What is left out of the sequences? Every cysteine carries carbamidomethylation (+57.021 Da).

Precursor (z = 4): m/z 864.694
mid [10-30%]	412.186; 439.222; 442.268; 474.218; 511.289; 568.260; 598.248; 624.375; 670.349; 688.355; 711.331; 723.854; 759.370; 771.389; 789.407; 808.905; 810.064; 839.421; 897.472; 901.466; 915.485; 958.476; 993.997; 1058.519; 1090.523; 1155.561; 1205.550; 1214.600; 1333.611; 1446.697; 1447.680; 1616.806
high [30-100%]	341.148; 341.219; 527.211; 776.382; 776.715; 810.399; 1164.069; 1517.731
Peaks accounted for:
| m/z | ion |
|---|---|
| 439.222 | y3 +YEK |
| 568.260 | y4 +E |
| 839.421 | y7 +GTI |
| 1090.523 | y9 +NH |
| 1205.550 | y10 +D |
| 1333.611 | y11 +Q |
| 1446.697 | y12 +L |
| 723.854 | y12^2 |
| 1517.731 | y13 +A |
| 759.370 | y13^2 |
| 1616.806 | y14 +V |
| 808.905 | y14^2 |
| 958.476 | y17^2 +DAI |
| 993.997 | y18^2 +A |
| 1164.069 | y21^2 +PDQ |
| 776.382 | y21^3 |
| 1214.600 | y22^2 +T |
| 810.064 | y22^3 |
| 341.219 | b3 +NLL |
| 442.268 | b4 +T |
| 915.485 | b9 |
| 1155.561 | y21-NH3^2 |
| 511.289 | b5-H2O |
| 624.375 | b6-H2O |
| 897.472 | b9-H2O |
| 341.148 | PDQ internal |
| 412.186 | PDQA internal |
| 527.211 | PDQAD internal |
| 598.248 | PDQADA internal |
| 776.715 | y21^3+i |
| 810.399 | y22^3+i |
First choice: NLLTSLGDTLTPDQADAIVALQDNHGTIEYEK
Match confidence: near certain
Intensity explained: 87%
Backbone bonds with an ion: 16 of 31
Taxon: Nematostella vectensis
Precursor neutral mass: 3454.747 Da
Order not shown by the fragments: N1-L3, S5-T9, P12-Q14, D16-I18, N24-H25, G26-I28, Y30-K32

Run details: Sampled organism(s): Nematostella vectensis. Conditions of this sample: material: whole polyps (3 females pooled); strain: North Carolina population; treatment: control (20 °C, normal conditions). Proteins were digested with trypsin. Note that the data were acquired on Q Exactive with HCD fragmentation.